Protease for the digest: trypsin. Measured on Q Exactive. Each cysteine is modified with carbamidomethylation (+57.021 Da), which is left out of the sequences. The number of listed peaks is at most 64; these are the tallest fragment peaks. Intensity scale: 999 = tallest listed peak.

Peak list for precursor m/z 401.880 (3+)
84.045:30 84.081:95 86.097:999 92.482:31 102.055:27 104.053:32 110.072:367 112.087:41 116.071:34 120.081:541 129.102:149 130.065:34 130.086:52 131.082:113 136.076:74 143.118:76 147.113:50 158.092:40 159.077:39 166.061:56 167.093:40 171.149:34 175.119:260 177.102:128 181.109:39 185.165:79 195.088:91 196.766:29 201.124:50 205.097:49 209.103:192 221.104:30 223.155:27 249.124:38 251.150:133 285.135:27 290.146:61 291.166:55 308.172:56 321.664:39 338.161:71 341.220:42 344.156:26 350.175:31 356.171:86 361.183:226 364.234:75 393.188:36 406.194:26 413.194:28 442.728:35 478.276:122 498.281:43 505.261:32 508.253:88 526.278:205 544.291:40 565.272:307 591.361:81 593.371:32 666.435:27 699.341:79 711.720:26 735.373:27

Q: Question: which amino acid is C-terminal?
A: Arginine (R).

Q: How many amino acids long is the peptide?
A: A total of 11 residues.

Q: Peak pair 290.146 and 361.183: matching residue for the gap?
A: For a gap of 71.037, the match is alanine (A), with residue mass 71.037.

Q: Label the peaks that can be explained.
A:
| m/z | ion |
|---|---|
| 175.12 | y(1) |
| 290.15 | y(2) |
| 361.18 | y(3) |
| 508.25 | y(4) |
| 565.27 | y(5) |
| 735.37 | y(7) |
| 209.10 | b(2) |
| 356.17 | b(3) |
| 526.28 | b(5) |
| 158.09 | y(1)-NH3 |
| 344.16 | y(3)-NH3 |
| 338.16 | b(3)-H2O |
| 181.11 | a(2) |
| 498.28 | a(5) |
| 177.10 | internal GF-CO |
| 205.10 | internal GF |
| 341.22 | internal IGLG |
| 86.10 | imm(L/I) |
| 110.07 | imm(H) |
| 112.09 | imm(R-NH3) |
| 120.08 | imm(F) |

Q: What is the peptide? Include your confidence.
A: HAFIGLGFADR
Probability correct: 99%

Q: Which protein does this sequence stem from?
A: NECAP endocytosis associated 2 (necap2, A0A8P4GQI0), residues 134 to 144.

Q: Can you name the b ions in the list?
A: b2, b3 and b5.

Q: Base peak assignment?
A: m/z 86.097: imm(L/I), the immonium ion of leucine or isoleucine.